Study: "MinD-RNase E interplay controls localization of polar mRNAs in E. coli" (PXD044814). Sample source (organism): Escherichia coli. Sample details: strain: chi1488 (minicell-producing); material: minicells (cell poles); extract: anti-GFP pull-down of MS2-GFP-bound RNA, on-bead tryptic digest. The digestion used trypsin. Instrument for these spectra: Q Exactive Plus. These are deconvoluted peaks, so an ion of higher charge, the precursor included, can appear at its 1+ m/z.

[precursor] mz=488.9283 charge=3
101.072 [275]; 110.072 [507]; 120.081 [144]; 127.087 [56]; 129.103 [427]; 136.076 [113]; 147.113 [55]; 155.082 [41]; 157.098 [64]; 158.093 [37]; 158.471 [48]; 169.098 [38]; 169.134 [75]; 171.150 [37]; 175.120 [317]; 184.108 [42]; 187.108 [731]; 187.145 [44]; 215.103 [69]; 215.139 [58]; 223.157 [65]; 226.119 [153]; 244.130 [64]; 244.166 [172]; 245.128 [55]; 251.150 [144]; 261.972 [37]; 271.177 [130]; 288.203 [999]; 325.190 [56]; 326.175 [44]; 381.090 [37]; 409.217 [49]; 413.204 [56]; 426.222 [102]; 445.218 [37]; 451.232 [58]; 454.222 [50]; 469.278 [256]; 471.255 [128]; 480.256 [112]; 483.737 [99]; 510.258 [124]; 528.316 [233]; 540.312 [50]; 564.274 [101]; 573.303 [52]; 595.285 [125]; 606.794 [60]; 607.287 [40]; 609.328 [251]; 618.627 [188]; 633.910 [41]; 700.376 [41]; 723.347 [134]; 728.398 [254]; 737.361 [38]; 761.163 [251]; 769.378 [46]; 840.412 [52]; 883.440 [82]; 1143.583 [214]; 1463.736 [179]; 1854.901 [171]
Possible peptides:
* SPVEPVQSTAPQPK (0.80)
* SVPEPVQSTAPQPK (0.05)
The order of two neighbouring residues is in doubt.
Interpreted peaks, taking the likeliest candidate: y1-H2O at 129.103 | Imm-Q at 101.072 | y4 at 469.278 | y7 at 728.398 | b6 at 609.328 | y2 at 244.166 | b5 at 510.258 | a2 at 157.098 | b4 at 413.204 | y1 at 147.113 | y5 at 540.312